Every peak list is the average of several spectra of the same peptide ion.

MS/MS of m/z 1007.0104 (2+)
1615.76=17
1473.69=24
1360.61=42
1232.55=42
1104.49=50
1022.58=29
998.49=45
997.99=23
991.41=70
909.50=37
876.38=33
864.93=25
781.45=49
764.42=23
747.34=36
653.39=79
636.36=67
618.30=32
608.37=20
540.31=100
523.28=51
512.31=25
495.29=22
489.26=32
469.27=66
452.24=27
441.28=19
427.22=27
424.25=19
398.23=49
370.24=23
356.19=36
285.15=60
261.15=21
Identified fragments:
y2: 261.15
y4: 489.26
y5: 618.30
y6: 747.34
y7: 876.38
y8: 991.41
y9: 1104.49
y10: 1232.55
y11: 1360.61
y12: 1473.69
y14: 1615.76
y15²⁺: 864.93
b3: 285.15
b4: 398.23
b5: 469.27
b6: 540.31
b7: 653.39
b8: 781.45
b9: 909.50
b10: 1022.58
b5-NH3: 452.24
b6-NH3: 523.28
b7-NH3: 636.36
b8-NH3: 764.42
a4: 370.24
a5: 441.28
a6: 512.31
precursor-H2O²⁺: 997.99
precursor-NH3²⁺: 998.49
Proposed peptide: GNLIAALQQLDEEEDINK
Confidence: near certain, 99%
Intensity explained: 91%
Residues the ladder does not order: G1-L3, D15-I16, N17-K18

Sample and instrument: Sample source (organism): Zea mays. Tandem mass spectra were obtained by CID.